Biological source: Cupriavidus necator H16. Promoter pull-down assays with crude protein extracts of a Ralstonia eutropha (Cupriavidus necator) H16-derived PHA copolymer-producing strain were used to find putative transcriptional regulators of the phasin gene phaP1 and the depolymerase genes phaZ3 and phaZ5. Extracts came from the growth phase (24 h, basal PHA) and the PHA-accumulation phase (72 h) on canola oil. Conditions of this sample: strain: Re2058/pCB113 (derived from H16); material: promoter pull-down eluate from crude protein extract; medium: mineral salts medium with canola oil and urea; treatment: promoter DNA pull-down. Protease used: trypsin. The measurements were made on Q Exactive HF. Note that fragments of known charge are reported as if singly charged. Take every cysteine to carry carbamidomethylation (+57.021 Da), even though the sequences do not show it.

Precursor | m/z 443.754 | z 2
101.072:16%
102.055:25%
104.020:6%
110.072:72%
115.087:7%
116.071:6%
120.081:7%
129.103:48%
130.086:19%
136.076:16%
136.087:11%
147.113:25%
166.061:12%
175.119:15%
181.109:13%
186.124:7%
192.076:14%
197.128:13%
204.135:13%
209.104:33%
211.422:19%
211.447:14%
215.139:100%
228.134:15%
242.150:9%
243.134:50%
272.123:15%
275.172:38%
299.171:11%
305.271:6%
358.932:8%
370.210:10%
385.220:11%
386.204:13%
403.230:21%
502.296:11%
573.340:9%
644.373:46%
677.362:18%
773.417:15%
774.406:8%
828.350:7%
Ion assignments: 147.113 [y1], 204.135 [y2], 275.172 [y3], 403.230 [y4], 502.296 [y5], 573.340 [y6], 644.373 [y7], 773.417 [y8], 243.134 [b2], 129.103 [y1-H2O], 130.086 [y1-NH3], 186.124 [y2-H2O], 385.220 [y4-H2O], 386.204 [y4-NH3], 215.139 [a2], 228.134 [int(VQ)], 242.150 [int(AAV)], 272.123 [int(EAA)], 299.171 [int(AVQ)], 370.210 [int(AAVQ)], 101.072 [immonium Q], 102.055 [immonium E]
Interpretation: IEAAVQAGK - confident
Share of listed intensity explained: 63%; Bond coverage: 8 of 8; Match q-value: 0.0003